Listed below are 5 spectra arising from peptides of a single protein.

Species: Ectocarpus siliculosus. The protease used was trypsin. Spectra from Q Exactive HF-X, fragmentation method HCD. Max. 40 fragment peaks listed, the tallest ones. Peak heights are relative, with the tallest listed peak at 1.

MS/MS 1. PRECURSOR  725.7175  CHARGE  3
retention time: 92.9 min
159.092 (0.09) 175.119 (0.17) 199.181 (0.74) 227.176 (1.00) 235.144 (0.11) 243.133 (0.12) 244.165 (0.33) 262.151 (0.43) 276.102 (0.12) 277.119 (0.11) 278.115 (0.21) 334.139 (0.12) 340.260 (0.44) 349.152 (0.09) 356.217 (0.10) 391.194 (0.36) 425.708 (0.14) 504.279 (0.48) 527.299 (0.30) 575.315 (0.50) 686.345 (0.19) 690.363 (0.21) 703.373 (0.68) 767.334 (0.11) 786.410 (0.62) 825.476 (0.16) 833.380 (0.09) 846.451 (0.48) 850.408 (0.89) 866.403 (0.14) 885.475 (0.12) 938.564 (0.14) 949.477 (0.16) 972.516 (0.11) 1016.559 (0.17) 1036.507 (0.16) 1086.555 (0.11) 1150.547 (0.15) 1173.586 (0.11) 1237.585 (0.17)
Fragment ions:
  175.119 y1
  199.181 a2
  227.176 b2
  243.133 LE internal
  262.151 y2
  276.102 M[+15.9949]Q internal
  340.260 b3
  356.217 LLE internal
  391.194 y3
  425.708 y7^2
  504.279 y4
  575.315 y5
  686.345 y6-NH3
  703.373 y6
  786.410 y7-CH4SO
  825.476 b7
  833.380 y7-NH3
  850.408 y7
  885.475 y8-CH4SO
  938.564 b8
  949.477 y8
  972.516 y9-CH4SO
  1036.507 y9
  1086.555 y10-CH4SO
  1150.547 y10
  1173.586 y11-CH4SO
  1237.585 y11
Best hit: LLLLEENLSNSVM[+15.9949]QALESR
Assignment confidence: 0.99
Other candidates: none

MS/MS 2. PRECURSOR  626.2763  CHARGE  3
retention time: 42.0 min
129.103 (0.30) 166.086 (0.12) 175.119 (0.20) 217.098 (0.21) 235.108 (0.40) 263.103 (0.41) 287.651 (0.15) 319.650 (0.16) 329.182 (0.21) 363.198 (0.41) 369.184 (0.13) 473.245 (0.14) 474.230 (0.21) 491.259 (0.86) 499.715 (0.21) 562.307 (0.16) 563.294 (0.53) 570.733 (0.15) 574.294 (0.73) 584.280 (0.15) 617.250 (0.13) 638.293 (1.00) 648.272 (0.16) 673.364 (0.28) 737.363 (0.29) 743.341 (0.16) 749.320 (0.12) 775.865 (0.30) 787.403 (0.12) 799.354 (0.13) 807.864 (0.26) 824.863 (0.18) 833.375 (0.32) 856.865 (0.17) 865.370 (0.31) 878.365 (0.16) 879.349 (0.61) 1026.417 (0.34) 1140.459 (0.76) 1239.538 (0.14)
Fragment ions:
  175.119 y1
  235.108 a2
  263.103 b2
  287.651 y5-CH4SO^2
  319.650 y5^2
  363.198 y3
  369.184 y6^2
  473.245 y4-H2O
  474.230 y4-NH3
  491.259 y4
  570.733 b9^2
  574.294 y5-CH4SO
  638.293 y5
  673.364 y6-CH4SO
  737.363 y6
  743.341 y12^2
  775.865 y13-CH4SO^2
  787.403 y7-CH4SO
  799.354 y13-NH3^2
  807.864 y13^2
  833.375 y14-CH4SO^2
  856.865 y14-NH3^2
  865.370 y14^2
  879.349 b7
  1026.417 b8
  1140.459 b9
  1239.538 b10
Best hit: FDETRDDFNVM[+15.9949]QSTR
Assignment confidence: 0.99
Other candidates: none

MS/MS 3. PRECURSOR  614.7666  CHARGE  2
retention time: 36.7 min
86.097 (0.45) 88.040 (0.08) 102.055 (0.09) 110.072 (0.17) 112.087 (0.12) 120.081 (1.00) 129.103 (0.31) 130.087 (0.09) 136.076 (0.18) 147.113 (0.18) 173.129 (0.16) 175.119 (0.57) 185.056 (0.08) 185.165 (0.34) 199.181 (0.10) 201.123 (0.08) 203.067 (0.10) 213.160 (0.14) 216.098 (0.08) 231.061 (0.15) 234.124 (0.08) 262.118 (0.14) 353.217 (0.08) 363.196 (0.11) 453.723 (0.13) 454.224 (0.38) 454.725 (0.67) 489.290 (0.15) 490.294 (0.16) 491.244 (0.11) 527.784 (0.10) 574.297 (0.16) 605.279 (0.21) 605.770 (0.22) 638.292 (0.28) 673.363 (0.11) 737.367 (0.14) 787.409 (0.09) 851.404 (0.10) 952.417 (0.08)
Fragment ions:
  88.040 a1
  112.087 imm. R-NH3
  120.081 imm. F
  175.119 y1
  203.067 a2
  231.061 b2
  363.196 y3
  574.297 y5-CH4SO
  638.292 y5
  673.363 y6-CH4SO
  737.367 y6
  787.409 y7-CH4SO
  851.404 y7
Best hit: DDFNVM[+15.9949]QSTR
Assignment confidence: 0.99
Other candidates: none

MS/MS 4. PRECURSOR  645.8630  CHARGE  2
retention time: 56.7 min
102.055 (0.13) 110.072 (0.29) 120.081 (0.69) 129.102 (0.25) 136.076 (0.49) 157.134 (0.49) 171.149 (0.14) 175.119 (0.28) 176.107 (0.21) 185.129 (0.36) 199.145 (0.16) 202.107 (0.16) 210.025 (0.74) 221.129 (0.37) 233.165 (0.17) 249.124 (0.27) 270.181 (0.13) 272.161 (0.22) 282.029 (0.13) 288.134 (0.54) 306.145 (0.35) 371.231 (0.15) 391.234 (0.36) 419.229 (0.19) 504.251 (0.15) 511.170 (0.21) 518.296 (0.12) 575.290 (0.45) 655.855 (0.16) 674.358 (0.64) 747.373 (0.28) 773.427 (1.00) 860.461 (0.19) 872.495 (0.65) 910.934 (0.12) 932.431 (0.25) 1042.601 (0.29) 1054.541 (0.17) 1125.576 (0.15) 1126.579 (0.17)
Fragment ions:
  120.081 imm. F
  171.149 VV-CO internal
  175.119 y1
  199.145 VV internal
  221.129 a2
  249.124 b2
  270.181 GLV internal
  272.161 TGL internal
  288.134 b3-H2O
  306.145 b3
  371.231 TGLV internal
  391.234 a4
  419.229 b4
  504.251 y4
  518.296 b5
  575.290 y5
  674.358 y6
  773.427 y7
  872.495 y8
  1042.601 y10
Best hit: FTGLVVVANTNR
Assignment confidence: 0.99
Other candidates: none

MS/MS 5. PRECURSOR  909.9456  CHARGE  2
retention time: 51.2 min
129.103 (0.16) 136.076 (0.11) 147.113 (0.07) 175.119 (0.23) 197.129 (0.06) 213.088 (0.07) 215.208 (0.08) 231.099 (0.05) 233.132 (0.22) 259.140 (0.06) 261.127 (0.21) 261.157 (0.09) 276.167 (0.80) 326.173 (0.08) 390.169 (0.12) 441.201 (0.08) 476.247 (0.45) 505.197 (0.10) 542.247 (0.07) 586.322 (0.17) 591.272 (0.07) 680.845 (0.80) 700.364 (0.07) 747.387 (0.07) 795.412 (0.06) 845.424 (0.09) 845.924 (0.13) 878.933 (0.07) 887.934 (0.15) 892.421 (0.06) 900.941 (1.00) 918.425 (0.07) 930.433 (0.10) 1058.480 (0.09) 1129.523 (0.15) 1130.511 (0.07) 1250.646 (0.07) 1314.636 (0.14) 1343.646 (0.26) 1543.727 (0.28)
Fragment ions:
  175.119 y1
  213.088 b2-H2O
  231.099 b2
  259.140 y2-NH3
  276.167 y2
  326.173 b3-H2O
  441.201 b4-H2O
  476.247 y4
  542.247 b5-H2O
  591.272 y5
  680.845 y12^2
  845.424 y15^2
  845.924 y15^2 13C
  900.941 p-H2O^2
  930.433 y8-NH3
  1058.480 y9-NH3
  1129.523 y10-NH3
  1343.646 b12
  1543.727 b14
Best hit: ETIDTLAQAERDAETR
Assignment confidence: 0.99
Other candidates: none

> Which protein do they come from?
L-type lectin-like domain-containing protein (Esi_0025_0050, D7FTE2).

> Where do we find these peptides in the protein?
FTGLVVVANTNR (146-157), FDETRDDFNVMQSTR (203-217), DDFNVMQSTR (208-217), ETIDTLAQAERDAETR (320-335), LLLLEENLSNSVMQALESR (336-354).

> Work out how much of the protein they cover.
Coverage: 62 of 431 residues, 14%.